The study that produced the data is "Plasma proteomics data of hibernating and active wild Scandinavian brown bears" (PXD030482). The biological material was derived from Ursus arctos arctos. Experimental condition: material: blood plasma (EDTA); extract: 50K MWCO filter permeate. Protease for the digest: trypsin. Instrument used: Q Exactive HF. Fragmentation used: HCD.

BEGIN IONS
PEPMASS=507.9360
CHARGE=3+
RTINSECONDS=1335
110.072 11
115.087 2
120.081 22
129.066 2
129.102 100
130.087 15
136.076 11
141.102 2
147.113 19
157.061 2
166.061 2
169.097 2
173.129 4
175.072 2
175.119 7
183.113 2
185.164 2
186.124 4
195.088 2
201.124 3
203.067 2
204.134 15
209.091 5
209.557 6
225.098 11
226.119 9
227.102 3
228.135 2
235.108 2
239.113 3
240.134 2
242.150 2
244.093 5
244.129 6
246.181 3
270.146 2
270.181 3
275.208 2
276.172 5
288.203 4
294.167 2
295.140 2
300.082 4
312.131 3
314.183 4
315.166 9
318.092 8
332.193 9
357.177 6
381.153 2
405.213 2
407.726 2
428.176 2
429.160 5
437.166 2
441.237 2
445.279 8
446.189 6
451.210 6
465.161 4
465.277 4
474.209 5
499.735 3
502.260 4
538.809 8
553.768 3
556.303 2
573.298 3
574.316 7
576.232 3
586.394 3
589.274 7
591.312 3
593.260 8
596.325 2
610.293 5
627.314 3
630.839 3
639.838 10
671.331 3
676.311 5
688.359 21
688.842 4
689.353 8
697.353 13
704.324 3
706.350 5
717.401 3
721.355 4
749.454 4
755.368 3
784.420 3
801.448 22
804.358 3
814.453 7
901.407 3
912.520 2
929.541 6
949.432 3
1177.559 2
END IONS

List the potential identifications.
1. KN[Deamidated]SDFKLNELQGK 0.99

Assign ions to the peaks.
129.102 y1-H2O | 801.448 y7 | 120.081 imm. F | 688.359 y6 | 147.113 y1 | 130.087 y1-NH3 | 204.134 y2 | 697.353 y12^2 | 639.838 y11^2 | 315.166 y3-NH3 | 226.119 b2-H2O | 332.193 y3 | 593.260 b5 | 318.092 int(N[Deamidated]SD) | 538.809 y9^2 | 445.279 y4 | 574.316 y5 | 244.129 b2 | 929.541 y8 | 357.177 int(LNE) | 446.189 b4 | 276.172 int(FK) | 244.093 int(NE) | 429.160 b4-NH3 | 314.183 y3-H2O | 721.355 b6 | 465.161 int(N[Deamidated]SDF) | 502.260 p-NH3^3 | 186.124 y2-H2O | 465.277 y8^2 | 300.082 int(N[Deamidated]SD-H2O) | 688.842 y12-NH3^2 | 671.331 y6-NH3 | 704.324 b6-NH3 | 227.102 b2-NH3 | 576.232 b5-NH3 | 630.839 y11-H2O^2 | 784.420 y7-NH3 | 242.150 int(LQ) | 203.067 int(N[Deamidated]S) | 556.303 y5-H2O | 912.520 y8-NH3 | 596.325 y10^2 | 428.176 b4-H2O | 175.072 int(N[Deamidated]S-CO) | 228.135 int(LN)

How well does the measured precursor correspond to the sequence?
Error in ppm: +1.8 (calculated m/z 507.9351).

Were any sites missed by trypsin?
The enzyme failed to cut after K1 and K6, giving a count of 2.

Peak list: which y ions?
y1, y2, y3, y4, y5, y6, y7, y8, y9, y10, y11 and y12.

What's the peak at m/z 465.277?
Ion: y8^2. m/z: 465.277. Corresponds to the last 8 residues (KLNELQGK), charge 2+.